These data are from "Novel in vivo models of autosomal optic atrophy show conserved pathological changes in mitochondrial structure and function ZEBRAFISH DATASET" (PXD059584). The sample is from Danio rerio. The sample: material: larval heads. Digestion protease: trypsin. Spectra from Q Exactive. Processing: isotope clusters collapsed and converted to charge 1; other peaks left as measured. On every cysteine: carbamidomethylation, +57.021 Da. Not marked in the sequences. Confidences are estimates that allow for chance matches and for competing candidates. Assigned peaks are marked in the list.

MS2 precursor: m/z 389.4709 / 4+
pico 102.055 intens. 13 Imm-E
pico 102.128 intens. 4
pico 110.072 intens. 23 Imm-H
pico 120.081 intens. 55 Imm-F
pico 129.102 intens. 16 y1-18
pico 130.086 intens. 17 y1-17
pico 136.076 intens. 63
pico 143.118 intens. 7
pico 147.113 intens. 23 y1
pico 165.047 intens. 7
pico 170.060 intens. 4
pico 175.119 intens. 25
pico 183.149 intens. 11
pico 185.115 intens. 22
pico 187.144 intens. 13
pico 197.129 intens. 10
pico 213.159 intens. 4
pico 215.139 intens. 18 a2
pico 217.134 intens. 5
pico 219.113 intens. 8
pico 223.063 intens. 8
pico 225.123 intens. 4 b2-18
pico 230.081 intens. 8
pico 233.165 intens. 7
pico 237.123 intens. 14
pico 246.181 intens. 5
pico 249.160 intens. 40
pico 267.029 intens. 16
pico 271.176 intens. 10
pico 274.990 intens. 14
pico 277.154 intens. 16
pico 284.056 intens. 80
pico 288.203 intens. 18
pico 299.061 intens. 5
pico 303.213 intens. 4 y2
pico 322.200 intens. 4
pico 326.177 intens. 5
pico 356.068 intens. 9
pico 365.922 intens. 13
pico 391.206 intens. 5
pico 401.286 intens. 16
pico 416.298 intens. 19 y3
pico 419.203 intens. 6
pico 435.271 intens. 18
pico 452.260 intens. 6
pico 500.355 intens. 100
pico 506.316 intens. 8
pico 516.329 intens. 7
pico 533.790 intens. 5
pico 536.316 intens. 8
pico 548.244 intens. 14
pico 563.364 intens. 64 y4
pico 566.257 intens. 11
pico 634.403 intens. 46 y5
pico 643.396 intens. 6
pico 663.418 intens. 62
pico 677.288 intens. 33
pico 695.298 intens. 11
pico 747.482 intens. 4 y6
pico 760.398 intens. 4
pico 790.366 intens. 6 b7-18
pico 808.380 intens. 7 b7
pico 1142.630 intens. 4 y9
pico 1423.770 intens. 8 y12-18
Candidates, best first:
1. IEGLHEEIAFLRK: 99%
Chemical formula: C71H115N19O20; Monoisotopic mass: 1553.8566 Da; Precursor mass error: -1.3 ppm; Intensity explained: 30%; Backbone bonds with an ion: 7 of 12; Taxon: Danio rerio; Measured neutral mass: 1553.854 Da